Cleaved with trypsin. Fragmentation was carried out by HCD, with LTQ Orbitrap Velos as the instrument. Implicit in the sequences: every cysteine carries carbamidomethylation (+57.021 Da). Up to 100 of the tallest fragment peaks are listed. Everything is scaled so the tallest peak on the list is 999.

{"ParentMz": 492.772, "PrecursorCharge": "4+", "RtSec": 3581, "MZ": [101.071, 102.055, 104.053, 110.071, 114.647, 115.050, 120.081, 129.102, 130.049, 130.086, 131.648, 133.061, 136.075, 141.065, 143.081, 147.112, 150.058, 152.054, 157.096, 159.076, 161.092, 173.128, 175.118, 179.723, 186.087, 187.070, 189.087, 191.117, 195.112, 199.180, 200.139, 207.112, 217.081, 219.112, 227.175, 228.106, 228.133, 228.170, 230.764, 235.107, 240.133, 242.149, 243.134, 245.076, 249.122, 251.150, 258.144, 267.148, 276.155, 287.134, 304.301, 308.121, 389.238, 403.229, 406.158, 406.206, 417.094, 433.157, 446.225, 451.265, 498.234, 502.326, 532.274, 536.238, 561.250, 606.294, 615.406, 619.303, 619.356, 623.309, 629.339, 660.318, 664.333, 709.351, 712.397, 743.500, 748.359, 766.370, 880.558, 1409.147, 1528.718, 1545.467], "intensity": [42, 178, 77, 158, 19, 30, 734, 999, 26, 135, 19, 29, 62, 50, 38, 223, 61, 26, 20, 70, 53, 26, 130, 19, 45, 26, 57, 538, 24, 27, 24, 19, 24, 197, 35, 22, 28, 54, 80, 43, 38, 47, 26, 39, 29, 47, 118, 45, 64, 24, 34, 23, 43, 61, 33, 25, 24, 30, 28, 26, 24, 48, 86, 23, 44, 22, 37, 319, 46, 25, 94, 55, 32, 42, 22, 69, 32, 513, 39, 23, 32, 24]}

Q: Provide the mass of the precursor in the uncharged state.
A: Applying (m/z − 1.00728) × 4 yields 1967.059 Da.

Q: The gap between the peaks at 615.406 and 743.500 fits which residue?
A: A residue mass of 128.095, that of lysine (K), matches the observed gap of 128.094.

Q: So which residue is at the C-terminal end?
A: Lysine (K)

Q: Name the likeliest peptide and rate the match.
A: VKTSEDADELHKILLEK
Probability: 0.99
Next best: none close

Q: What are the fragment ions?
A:
102.055	imm E
110.071	imm H
129.102	y1-H2O
130.086	y1-NH3
147.112	y1
228.170	b2
258.144	y2-H2O
276.155	y2
389.238	y3
502.326	y4
536.238	b10-NH3²⁺
615.406	y5
619.356	y10²⁺
660.318	b6
712.397	y12²⁺
743.500	y6
880.558	y7

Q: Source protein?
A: Nuclear pore complex protein Nup50 (NUP50, Q9UKX7), residues 449 to 465.

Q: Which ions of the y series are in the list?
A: y1, y2, y3, y4, y5, y6, y7, y10 and y12.